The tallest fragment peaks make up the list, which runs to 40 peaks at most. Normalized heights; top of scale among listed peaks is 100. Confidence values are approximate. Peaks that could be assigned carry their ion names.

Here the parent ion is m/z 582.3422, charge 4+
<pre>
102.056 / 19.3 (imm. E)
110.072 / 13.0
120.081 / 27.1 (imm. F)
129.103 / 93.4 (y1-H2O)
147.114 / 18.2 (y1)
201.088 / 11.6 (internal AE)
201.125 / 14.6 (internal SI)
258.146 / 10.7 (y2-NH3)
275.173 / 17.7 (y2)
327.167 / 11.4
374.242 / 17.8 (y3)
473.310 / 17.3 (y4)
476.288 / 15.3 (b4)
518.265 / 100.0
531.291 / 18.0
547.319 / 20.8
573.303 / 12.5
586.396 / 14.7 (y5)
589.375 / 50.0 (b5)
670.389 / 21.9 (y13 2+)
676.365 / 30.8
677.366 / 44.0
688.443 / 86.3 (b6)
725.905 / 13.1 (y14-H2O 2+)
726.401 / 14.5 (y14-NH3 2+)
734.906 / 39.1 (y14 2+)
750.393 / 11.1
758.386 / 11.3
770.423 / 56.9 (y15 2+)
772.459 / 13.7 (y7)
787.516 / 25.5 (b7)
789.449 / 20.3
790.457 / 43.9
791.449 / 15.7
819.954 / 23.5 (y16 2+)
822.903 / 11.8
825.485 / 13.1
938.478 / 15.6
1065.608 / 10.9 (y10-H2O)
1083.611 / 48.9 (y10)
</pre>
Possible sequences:
1. KFSIIVVAEGAKPVDGELVVQK (firm)
Modified residues: none
Molecular formula: C107H180N26O31
Precursor mass error: +3.8 ppm
Observed mass: 2325.340 Da
Order taken from the database: K1-I4, G10-K12, P13-D15, G16-E17

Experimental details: The sample derives from Desulfofundulus sp. TPOSR. Recorded for this sample: strain: TPOSR (DSM 110707); genome: GCF_011393055.1; material: cells; treatment: lactate (20 mM) as electron donor; time: mid-exponential phase. The protein sample was treated with trypsin for digestion. The measurements used Orbitrap Exploris 480 as the mass spectrometer and HCD for fragmentation.